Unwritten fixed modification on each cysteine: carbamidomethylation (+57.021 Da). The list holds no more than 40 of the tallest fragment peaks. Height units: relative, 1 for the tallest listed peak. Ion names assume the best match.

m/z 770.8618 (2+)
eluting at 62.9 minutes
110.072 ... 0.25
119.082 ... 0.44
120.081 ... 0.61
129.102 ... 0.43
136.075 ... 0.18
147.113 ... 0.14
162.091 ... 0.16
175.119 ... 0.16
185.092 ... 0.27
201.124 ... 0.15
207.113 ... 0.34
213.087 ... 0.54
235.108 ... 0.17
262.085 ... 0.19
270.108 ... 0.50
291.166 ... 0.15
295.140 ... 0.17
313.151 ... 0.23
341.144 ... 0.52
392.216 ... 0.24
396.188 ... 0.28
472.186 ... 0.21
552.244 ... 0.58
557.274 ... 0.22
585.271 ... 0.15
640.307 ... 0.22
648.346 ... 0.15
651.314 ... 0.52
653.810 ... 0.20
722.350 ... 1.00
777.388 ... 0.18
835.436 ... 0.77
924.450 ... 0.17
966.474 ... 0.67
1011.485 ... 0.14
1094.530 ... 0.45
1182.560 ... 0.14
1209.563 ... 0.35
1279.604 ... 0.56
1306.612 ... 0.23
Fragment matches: 147.113 = y1+; 291.166 = y3+; 392.216 = y4+; 552.244 = y5+; 651.314 = y6+; 722.350 = y7+; 835.436 = y8+; 966.474 = y9+; 1094.530 = y11+; 1209.563 = y12+; 1306.612 = y13+; 653.810 = y13++; 235.108 = b2+; 129.102 = y1-H2O+; 207.113 = a2+; 185.092 = internal SP; 213.087 = internal PD; 262.085 = internal CT; 270.108 = internal PDG; 341.144 = internal PDGA; 472.186 = internal PDGAM; 585.271 = internal PDGAML; 120.081 = F immonium
Proposed sequence: FSPDGAMLAVCTGSK - very strong
Chemical formula: C65H105N17O22S2
Calculated mass: 1539.7062 Da
Error: +1.9 ppm
Intensity explained: 71%
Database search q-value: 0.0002
Organism: Dreissena polymorpha
Precursor neutral mass: 1539.709 Da

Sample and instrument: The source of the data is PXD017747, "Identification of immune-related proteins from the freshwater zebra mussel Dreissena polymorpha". The sample derives from Dreissena polymorpha. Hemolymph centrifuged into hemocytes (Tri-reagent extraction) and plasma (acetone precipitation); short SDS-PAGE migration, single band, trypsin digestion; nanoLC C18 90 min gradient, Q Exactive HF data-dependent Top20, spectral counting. The digest was prepared with trypsin. These spectra were measured on Q Exactive HF.